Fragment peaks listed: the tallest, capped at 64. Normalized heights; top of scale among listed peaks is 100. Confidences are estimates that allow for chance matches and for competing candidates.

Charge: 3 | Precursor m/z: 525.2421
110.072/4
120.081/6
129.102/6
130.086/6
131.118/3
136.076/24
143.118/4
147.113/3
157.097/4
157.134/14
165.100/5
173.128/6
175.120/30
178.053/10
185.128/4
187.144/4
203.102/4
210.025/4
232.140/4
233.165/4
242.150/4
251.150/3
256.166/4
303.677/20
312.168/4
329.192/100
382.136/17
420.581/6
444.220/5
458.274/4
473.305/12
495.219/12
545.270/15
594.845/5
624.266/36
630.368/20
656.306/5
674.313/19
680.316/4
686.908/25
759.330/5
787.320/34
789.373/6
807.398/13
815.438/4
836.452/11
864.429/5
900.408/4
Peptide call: DEHLEYLETDPGR
P(correct): 99%
PTMs: none | Chemical formula: C67H100N18O26 | Monoisotopic mass: 1572.7056 Da | Mass error: -0.7 ppm | Intensity explained: 59% | Bond coverage: 10 of 12 | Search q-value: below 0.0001 | Order not shown by the fragments: D1-H3
Marked peaks:
* 110.072 = imm. H
* 136.076 = imm. Y
* 165.100 = y3(2+)
* 175.120 = y1
* 232.140 = y2
* 251.150 = internal-HL
* 312.168 = y3-NH3
* 329.192 = y3
* 382.136 = b3
* 444.220 = y4
* 495.219 = b4
* 545.270 = y5
* 624.266 = b5
* 656.306 = y6-H2O
* 674.313 = y6
* 759.330 = a6
* 787.320 = b6
* 900.408 = b7

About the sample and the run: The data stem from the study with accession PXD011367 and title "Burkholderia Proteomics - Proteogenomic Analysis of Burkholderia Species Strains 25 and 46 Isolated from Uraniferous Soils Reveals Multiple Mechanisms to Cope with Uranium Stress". The biological source of the sample is Burkholderia sp. H5.7(2011). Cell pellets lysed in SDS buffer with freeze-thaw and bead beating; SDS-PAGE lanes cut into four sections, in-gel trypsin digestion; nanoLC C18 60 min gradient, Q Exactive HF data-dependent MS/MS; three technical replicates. Digestion protease: trypsin.